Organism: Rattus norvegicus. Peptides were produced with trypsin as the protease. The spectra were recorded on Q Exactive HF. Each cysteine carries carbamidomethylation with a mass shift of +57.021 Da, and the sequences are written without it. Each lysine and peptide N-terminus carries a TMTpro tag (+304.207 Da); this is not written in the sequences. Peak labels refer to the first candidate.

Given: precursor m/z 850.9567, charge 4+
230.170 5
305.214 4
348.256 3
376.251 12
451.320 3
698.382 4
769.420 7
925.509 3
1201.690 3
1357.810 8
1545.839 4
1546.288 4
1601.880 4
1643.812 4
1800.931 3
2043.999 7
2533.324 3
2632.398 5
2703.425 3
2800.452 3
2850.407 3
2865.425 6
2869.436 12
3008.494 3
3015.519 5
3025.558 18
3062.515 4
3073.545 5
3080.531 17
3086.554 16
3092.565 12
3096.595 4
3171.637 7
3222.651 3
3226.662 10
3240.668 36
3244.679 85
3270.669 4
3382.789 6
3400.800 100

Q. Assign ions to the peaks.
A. 451.320 is y1 +K, 698.382 is y3 +CS, 769.420 is y4 +A, 925.509 is y6 +GV, 1357.810 is y7 +K, 1601.880 is y9 +ED, 2800.452 is y16, 3025.558 is y18 +PQ, 376.251 is b1 +A, 2043.999 is b12, 2533.324 is b14 +KG, 2632.398 is b15 +V, 2703.425 is b16 +A, 348.256 is a1, 3400.800 is p, 305.214 is whole tag

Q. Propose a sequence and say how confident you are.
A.
  APQTYEKEEDEDKGVACSK - secure, 99%